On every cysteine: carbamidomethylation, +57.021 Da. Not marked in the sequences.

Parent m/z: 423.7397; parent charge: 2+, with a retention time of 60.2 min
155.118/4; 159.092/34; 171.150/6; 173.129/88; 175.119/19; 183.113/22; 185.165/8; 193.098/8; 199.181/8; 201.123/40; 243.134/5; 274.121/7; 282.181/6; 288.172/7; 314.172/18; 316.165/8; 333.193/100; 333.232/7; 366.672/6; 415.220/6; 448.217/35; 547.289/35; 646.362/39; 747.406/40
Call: VTVVDWK, probability 0.99
Chemical formula: C40H63N9O11
Share of listed intensity explained: 85%
Cleavages seen: 5 of 6
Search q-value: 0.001
Observed mass: 845.465 Da
Stretches of unproven order: W6-K7
Fragment assignments: 159.092: Imm-W, 173.129: a2, 183.113: b2-H2O, 201.123: b2, 282.181: b3-H2O, 314.172: internal VVD, 316.165: y2-NH3, 333.193: y2, 415.220: internal TVVD, 448.217: y3, 547.289: y4, 646.362: y5, 747.406: y6

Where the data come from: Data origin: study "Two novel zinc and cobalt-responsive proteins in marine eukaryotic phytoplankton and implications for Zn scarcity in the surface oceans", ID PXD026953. Digestion was done with trypsin. Spectra were acquired on Q Exactive.